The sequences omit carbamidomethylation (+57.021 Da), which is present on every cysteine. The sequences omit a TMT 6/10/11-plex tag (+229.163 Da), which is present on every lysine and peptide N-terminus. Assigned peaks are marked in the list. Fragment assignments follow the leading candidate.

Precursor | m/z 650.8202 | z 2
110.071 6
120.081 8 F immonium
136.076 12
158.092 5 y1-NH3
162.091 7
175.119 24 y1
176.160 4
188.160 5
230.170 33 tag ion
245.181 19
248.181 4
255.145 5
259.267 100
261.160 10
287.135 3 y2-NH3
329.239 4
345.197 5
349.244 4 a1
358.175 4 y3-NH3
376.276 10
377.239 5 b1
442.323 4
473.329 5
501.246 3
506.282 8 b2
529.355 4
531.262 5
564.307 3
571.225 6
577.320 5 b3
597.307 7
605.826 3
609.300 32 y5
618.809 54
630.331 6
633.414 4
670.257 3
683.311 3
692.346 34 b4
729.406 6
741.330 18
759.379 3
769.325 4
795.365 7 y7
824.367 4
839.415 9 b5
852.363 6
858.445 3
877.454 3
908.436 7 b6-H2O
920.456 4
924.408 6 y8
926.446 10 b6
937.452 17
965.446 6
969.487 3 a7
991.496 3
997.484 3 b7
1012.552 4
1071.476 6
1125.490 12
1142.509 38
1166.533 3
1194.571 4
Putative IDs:
- FEADFSAER (0.99)
Modifications: only the fixed ones | Matched intensity: 32% | Protein's organism: Bacillus subtilis | Order not shown by the fragments: none

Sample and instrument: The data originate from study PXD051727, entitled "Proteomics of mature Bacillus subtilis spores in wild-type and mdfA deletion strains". The sample comes from Bacillus subtilis PY79. Spores lysed in 8 M urea, reduced with TCEP, alkylated with chloroacetamide, digested with LysC and trypsin, C18 desalted, TMT10plex labelled, high-pH reversed-phase fractionated into 8 fractions; nano-UPLC C18 with Orbitrap Fusion Lumos HCD data-dependent acquisition. Sample conditions: strain: PY79; material: mature spores; extract: high pH reversed-phase peptide fraction; fraction: 2. Protease for the digest: trypsin.